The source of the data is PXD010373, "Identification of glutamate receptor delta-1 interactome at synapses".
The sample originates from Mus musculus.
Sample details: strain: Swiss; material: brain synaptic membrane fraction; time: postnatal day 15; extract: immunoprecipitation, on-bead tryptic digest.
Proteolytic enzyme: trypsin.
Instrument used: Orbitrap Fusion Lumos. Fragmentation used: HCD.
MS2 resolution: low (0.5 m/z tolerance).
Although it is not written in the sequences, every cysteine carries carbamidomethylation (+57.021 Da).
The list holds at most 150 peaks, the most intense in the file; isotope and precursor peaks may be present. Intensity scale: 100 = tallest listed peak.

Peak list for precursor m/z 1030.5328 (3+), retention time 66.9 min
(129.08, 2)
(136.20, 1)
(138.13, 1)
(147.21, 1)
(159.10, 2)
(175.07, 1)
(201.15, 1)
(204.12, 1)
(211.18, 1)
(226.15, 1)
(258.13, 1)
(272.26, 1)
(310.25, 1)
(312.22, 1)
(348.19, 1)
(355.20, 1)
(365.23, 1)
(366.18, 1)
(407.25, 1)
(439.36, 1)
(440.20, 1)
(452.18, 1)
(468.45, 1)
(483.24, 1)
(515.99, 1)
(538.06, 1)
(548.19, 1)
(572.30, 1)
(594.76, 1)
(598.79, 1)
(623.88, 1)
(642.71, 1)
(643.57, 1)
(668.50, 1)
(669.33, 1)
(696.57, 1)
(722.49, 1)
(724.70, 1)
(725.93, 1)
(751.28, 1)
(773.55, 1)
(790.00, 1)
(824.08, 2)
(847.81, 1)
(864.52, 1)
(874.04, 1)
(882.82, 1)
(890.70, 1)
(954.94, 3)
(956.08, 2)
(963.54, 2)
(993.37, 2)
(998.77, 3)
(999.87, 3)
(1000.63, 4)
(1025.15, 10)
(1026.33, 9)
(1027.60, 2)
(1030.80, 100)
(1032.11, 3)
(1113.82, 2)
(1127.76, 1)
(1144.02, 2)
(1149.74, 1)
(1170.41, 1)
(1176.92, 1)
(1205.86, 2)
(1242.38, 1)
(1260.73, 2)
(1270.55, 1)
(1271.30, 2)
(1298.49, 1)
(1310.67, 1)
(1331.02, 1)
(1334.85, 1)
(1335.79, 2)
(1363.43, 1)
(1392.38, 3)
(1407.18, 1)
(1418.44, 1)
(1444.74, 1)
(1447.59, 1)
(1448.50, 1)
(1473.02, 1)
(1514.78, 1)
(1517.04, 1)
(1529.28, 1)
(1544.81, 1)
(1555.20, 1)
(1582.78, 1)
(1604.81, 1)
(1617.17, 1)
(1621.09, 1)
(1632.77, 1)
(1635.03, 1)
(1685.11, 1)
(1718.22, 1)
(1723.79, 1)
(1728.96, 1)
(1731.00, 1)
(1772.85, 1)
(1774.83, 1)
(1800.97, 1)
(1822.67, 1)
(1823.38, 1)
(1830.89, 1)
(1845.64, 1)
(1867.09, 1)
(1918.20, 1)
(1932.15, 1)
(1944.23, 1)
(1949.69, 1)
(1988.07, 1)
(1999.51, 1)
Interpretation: INHSNNAIVKPPEMTPQAAAKELEEVMK [confident, 99%]
Modified residues: none
Calculated mass: 3088.5685 Da
Precursor error: +2.6 ppm
Share of listed intensity explained: 15%
Bond coverage: 14 of 27
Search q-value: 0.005
Taxon: Mus musculus
Observed mass: 3088.577 Da
Annotated peaks: 999.87: y18(2+), 998.77: b19-H2O(2+), 954.94: y26(3+), 1113.82: y20(2+), 963.54: b9, 1205.86: y22(2+), 824.08: b15(2+), 129.08: y1-H2O, 1363.43: y25(2+), 864.52: b8, 1310.67: y24-H2O(2+), 1170.41: y21(2+), 722.49: y13(2+), 751.28: b7, 1407.18: b26(2+), 452.18: b4, 147.21: y1, 365.23: b3, 211.18: b2-NH3, 348.19: b3-NH3, 548.19: b5-H2O, 594.76: b11(2+), 439.36: y7(2+), 1544.81: y14